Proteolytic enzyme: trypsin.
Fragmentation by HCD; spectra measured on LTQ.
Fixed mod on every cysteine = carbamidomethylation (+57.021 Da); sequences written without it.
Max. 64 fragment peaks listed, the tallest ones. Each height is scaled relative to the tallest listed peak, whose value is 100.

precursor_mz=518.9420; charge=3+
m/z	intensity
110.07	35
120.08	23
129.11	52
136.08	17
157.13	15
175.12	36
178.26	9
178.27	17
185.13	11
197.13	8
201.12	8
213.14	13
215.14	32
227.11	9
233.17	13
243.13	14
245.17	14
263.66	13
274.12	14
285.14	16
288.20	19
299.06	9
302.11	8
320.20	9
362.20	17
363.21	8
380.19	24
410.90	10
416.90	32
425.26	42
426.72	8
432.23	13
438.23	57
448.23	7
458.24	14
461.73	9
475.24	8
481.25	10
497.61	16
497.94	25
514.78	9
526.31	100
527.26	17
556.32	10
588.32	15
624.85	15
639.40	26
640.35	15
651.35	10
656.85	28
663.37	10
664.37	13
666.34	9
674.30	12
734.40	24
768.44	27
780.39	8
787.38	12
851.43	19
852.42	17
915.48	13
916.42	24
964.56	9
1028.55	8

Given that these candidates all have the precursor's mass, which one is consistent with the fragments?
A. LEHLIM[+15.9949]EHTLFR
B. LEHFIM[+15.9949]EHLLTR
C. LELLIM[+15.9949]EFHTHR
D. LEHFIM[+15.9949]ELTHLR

D: LEHFIM[+15.9949]ELTHLR. How many b and y ions match? 5 for A, 16 for B, 3 for C and 21 for D.

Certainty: very high, 99%
Ions assigned:
Imm-H 110.07
Imm-F 120.08
y1+ 175.12
y3++ 213.14
a2+ 215.14
b2+ 243.13
y4++ 263.66
internal HF 285.14
y2+ 288.20
y5++ 320.20
b3+ 380.19
y3+ 425.26
y10+++ 438.23
y7++ 458.24
y11+++ 481.25
precursor-CH4SO+++ 497.61
precursor-CH4SO+++ M+1 497.94
y8++ 514.78
y4+ 526.31
b4+ 527.26
y9-CH4SO++ 556.32
y9++ 588.32
y10-CH4SO++ 624.85
y5+ 639.40
b5+ 640.35
y10++ 656.85
y6+ 768.44
b6+ 787.38
y7+ 915.48
b7+ 916.42
y8-CH4SO+ 964.56
y8+ 1028.55